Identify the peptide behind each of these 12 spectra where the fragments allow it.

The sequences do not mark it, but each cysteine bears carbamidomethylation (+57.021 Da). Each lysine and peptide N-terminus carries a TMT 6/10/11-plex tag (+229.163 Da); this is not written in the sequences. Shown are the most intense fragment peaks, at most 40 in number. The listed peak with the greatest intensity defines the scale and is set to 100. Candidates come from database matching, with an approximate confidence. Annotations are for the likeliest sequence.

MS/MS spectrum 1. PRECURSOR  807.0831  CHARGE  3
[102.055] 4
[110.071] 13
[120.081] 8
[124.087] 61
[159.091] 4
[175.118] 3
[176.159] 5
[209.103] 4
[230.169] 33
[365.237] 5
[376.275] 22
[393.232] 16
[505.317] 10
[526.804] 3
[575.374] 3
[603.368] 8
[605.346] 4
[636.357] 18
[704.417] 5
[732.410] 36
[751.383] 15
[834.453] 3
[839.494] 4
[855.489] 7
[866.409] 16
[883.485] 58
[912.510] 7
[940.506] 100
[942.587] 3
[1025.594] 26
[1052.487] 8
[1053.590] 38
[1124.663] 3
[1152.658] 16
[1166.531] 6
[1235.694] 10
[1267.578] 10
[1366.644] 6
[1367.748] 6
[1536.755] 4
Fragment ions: no assignments
Candidate: not identified

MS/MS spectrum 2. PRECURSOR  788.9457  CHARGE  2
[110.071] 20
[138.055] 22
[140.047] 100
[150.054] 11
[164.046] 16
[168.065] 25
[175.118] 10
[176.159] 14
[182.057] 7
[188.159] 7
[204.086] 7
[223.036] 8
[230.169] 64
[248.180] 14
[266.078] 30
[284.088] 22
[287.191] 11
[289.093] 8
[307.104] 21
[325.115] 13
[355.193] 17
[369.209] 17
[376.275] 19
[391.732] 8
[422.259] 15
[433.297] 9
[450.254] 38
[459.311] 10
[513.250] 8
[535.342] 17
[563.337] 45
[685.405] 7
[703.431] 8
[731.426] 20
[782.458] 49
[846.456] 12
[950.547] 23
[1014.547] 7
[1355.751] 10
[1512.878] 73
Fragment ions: 376.28 -> y1, 846.46 -> y5, 1014.55 -> y7, 287.19 -> b1, 450.25 -> b2, 563.34 -> b3, 731.43 -> b5, 459.31 -> y2-CH4SO, 685.41 -> y4-CH4SO, 782.46 -> y5-CH4SO, 950.55 -> y7-CH4SO, 422.26 -> a2, 535.34 -> a3, 703.43 -> a5, 230.17 -> cleaved tag
Candidate: GYLPAPPEM[Oxidation]K (75%)

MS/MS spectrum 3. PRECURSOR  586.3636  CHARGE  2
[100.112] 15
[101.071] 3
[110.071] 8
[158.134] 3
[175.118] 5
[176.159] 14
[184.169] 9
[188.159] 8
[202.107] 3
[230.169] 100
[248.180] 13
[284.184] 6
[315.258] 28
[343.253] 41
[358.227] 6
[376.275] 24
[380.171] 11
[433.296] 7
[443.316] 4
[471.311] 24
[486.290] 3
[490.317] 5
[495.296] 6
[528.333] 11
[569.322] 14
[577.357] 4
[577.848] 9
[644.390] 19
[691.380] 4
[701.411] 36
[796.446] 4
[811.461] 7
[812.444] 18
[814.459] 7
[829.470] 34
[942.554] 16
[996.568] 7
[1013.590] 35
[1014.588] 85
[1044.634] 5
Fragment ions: 376.28 -> y1, 433.30 -> y2, 490.32 -> y3, 644.39 -> y5, 701.41 -> y6, 829.47 -> y7, 343.25 -> b1, 471.31 -> b2, 528.33 -> b3, 796.45 -> b7, 812.44 -> y7-NH3, 315.26 -> a1, 443.32 -> a2, 577.36 -> p-H2O++, 577.85 -> p-NH3++, 101.07 -> immonium Q, 230.17 -> cleaved tag
Candidate: IQGGPGGK (90%)
Calculated mass: 1170.7127 Da
Bonds covered: 6 of 7
Taxon: Nematostella vectensis

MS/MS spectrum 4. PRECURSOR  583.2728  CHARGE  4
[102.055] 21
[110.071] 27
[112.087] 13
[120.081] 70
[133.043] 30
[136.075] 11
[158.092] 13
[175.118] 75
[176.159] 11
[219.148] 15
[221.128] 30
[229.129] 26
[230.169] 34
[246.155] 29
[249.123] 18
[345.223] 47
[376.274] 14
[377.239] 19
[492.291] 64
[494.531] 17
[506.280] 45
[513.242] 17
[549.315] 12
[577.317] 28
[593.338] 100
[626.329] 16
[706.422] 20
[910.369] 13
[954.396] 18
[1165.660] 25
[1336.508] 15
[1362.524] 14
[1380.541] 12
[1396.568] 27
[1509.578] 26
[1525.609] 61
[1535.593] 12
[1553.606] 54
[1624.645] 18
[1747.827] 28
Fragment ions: no assignments
Candidate: no peptide assigned

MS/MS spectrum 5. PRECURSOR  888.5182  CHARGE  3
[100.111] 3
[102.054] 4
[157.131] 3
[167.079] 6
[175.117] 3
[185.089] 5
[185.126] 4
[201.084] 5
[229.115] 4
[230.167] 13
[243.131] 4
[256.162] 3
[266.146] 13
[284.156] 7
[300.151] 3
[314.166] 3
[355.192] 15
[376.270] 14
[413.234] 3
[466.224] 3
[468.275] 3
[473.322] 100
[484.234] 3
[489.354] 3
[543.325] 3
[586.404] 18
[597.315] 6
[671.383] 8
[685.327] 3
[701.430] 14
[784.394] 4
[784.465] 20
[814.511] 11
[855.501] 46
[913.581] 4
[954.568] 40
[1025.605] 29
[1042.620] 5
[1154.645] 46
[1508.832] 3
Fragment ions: 376.27 -> y1, 473.32 -> y2, 586.40 -> y3, 701.43 -> y4, 814.51 -> y5, 913.58 -> y6, 1042.62 -> y7, 543.33 -> b3, 671.38 -> b4, 784.47 -> b5, 855.50 -> b6, 954.57 -> b7, 1025.61 -> b8, 1154.65 -> b9, 1508.83 -> b13, 157.13 -> int LA-CO, 167.08 -> int PS-H2O, 185.09 -> int PS, 185.13 -> int LA, 201.08 -> int AE, 229.12 -> int EV, 243.13 -> int IE, 266.15 -> int PSV-H2O, 284.16 -> int PSV, 300.15 -> int VAE, 314.17 -> int AIE, 355.19 -> int PSVA, 413.23 -> int VAIE, 468.28 -> int PSVAI, 597.32 -> int PSVAIE, 102.05 -> immonium E, 230.17 -> cleaved tag
Candidate: LAEQLAVAEPSVAIEVIDIPK (90%)
Calculated mass: 2662.5563 Da
Bonds covered: 15 of 20
Taxon: Nematostella vectensis

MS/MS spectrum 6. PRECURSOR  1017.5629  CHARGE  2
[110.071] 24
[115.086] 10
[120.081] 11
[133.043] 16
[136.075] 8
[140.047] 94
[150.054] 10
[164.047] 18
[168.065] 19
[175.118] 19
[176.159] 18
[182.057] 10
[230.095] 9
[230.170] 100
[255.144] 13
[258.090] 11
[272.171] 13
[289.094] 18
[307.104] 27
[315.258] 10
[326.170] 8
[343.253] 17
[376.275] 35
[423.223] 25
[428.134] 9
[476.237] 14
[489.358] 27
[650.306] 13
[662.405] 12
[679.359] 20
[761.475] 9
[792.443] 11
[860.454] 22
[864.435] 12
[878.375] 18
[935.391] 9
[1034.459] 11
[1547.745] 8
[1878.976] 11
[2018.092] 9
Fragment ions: no assignments
Candidate: unidentified

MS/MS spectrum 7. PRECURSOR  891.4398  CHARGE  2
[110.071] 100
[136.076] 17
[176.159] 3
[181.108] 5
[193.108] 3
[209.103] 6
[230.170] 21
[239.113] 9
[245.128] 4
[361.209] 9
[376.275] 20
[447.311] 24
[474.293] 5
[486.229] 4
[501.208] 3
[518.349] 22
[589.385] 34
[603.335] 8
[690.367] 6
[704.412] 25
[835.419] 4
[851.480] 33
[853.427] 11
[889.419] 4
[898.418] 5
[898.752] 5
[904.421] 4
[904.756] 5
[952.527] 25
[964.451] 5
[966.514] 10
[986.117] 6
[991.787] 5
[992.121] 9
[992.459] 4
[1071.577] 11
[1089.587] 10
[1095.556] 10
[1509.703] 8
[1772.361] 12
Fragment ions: no assignments
Candidate: not identified

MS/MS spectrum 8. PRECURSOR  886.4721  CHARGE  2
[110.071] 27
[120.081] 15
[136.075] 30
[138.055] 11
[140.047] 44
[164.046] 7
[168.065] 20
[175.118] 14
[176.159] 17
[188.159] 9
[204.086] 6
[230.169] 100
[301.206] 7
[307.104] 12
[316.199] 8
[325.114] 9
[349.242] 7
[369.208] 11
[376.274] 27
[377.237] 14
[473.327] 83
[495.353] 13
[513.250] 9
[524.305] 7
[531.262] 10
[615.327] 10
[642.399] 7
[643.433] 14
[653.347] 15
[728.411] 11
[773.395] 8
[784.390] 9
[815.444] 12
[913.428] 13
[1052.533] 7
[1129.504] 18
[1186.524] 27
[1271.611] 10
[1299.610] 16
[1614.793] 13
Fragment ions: 376.27 -> y1, 473.33 -> y2, 643.43 -> y4, 377.24 -> b1, 524.31 -> b2, 653.35 -> b3, 784.39 -> b4, 913.43 -> b5, 1129.50 -> b7, 1186.52 -> b8, 1299.61 -> b9, 349.24 -> a1, 1271.61 -> a9, 120.08 -> immonium F, 230.17 -> cleaved tag
Candidate: FFEMETDGIPK (99%)
Calculated mass: 1770.9268 Da
Bonds covered: 9 of 10
Taxon: Nematostella vectensis

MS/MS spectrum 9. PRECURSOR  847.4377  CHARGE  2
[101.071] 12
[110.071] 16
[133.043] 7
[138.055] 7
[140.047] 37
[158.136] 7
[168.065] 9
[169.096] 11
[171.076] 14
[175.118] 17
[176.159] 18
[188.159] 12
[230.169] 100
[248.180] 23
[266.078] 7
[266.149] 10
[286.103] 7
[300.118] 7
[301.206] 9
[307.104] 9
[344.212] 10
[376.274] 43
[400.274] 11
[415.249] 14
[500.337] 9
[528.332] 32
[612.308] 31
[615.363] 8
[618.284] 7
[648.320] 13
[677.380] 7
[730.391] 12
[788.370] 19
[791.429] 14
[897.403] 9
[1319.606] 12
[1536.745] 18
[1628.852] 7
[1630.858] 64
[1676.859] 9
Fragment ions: 376.27 -> y1, 677.38 -> y3, 344.21 -> b1, 618.28 -> b4, 101.07 -> immonium Q, 133.04 -> immonium C(cam), 230.17 -> cleaved tag
Candidate: NCGGIGTQWDK (60%)

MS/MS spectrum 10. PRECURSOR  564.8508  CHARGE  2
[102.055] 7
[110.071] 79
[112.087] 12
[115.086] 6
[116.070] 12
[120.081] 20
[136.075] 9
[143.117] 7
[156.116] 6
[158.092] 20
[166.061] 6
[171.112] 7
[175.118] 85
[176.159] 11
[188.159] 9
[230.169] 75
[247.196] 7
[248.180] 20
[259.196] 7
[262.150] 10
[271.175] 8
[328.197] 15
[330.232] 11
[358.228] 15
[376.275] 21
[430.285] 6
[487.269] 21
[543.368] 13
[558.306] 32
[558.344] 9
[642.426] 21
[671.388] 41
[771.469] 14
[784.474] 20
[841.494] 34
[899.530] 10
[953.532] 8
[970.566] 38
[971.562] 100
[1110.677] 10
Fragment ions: 175.12 -> y1, 642.43 -> y6, 771.47 -> y7, 358.23 -> b1, 487.27 -> b2, 558.31 -> b3, 671.39 -> b4, 784.47 -> b5, 841.49 -> b6, 158.09 -> y1-NH3, 271.18 -> y2-NH3, 328.20 -> y3-NH3, 330.23 -> a1, 102.06 -> immonium E, 112.09 -> immonium R-NH3, 230.17 -> cleaved tag
Candidate: QEALLGLR (98%)
Calculated mass: 1127.6865 Da
Bonds covered: 7 of 7
Taxon: Nematostella vectensis

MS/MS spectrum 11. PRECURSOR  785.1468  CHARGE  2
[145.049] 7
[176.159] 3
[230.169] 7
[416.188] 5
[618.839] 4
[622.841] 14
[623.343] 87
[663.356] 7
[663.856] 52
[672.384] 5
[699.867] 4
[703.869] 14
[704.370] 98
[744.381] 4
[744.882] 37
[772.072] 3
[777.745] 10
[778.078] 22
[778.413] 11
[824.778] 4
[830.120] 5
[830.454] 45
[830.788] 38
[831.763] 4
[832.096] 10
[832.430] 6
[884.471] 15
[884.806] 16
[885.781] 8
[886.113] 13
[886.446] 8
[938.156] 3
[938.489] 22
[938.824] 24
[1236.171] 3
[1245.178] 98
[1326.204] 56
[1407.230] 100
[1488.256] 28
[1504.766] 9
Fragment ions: no assignments
Candidate: unidentified

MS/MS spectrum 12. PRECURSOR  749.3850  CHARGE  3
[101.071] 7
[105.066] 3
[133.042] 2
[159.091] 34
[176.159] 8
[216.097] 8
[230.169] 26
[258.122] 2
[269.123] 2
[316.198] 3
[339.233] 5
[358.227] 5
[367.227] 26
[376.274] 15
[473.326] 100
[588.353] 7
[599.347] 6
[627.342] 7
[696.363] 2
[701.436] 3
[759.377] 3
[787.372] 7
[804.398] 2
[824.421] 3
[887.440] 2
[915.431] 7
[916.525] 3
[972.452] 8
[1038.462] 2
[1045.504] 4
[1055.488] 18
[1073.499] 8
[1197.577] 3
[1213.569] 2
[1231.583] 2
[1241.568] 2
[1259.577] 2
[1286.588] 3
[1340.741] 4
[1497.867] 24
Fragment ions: 376.27 -> y1, 473.33 -> y2, 588.35 -> y3, 701.44 -> y4, 916.53 -> y6, 367.23 -> b1, 627.34 -> b3, 787.37 -> b4, 915.43 -> b5, 972.45 -> b6, 1073.50 -> b7, 1259.58 -> b8, 1055.49 -> b7-H2O, 1241.57 -> b8-H2O, 339.23 -> a1, 599.35 -> a3, 759.38 -> a4, 887.44 -> a5, 1045.50 -> a7, 1231.58 -> a8, 216.10 -> int SQ, 258.12 -> int WA, 101.07 -> immonium Q, 133.04 -> immonium C(cam), 159.09 -> immonium W, 230.17 -> cleaved tag
Candidate: HPYCQGTWASQLDPK (99%)
Calculated mass: 2245.1356 Da
Bonds covered: 12 of 14
Taxon: Nematostella vectensis

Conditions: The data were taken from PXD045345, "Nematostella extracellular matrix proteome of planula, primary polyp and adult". Organism: Nematostella vectensis. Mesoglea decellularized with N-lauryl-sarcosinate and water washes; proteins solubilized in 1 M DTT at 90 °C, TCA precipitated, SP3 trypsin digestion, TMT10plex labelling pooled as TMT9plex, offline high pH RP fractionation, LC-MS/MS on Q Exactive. Digestion was done with trypsin. Spectra from Q Exactive.